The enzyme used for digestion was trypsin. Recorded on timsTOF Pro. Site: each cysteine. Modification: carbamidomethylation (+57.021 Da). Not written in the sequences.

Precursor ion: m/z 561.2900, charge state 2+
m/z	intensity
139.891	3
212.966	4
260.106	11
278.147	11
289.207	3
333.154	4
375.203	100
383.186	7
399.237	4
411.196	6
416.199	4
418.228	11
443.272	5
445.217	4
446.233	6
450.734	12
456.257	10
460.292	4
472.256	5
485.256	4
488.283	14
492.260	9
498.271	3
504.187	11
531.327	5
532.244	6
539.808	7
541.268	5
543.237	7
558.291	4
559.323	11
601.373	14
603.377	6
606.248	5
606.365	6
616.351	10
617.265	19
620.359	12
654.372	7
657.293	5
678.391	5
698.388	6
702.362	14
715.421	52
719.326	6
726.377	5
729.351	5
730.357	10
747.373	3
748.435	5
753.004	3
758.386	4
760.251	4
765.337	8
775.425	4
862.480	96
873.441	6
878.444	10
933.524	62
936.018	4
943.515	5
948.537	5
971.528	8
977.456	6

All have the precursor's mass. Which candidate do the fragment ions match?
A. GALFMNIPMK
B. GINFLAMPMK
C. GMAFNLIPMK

Option C, GMAFNLIPMK. Matched b and y fragment ions: 3 for A, 3 for B and 8 for C.

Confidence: very strong, 99%
Labelled peaks: [(260.106, "b(3)"), (333.154, "internal AFN"), (375.203, "y(3)"), (488.283, "y(4)"), (504.187, "b(5)-NH3"), (601.373, "y(5)"), (617.265, "b(6)-NH3"), (698.388, "y(6)-NH3"), (715.421, "y(6)"), (730.357, "b(7)-NH3"), (747.373, "b(7)"), (862.480, "y(7)"), (933.524, "y(8)")]